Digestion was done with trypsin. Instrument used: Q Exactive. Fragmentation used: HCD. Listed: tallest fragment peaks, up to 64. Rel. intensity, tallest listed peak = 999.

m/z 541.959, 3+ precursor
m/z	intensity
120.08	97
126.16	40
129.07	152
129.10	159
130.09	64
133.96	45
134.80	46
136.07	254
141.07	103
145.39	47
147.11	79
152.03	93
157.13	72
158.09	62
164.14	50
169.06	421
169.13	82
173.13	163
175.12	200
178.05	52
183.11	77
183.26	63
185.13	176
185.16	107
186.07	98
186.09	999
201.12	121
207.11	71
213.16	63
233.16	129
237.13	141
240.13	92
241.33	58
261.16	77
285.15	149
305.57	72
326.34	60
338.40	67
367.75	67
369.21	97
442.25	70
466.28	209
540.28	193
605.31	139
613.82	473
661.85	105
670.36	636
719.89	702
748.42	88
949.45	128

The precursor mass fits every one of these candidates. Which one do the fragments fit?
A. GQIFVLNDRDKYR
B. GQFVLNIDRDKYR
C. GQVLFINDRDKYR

The answer is C, GQVLFINDRDKYR.

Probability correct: 99%
Ion assignments:
mz,ion
120.08,imm. F
136.07,imm. Y
158.09,a2
169.06,b2-NH3
175.12,y1
185.16,int VL-CO
186.09,b2
213.16,int VL
285.15,b3
369.21,y5++
466.28,y3
540.28,y8++
605.31,y9-NH3++
613.82,y9++
661.85,y10-NH3++
670.36,y10++
719.89,y11++
949.45,y7-NH3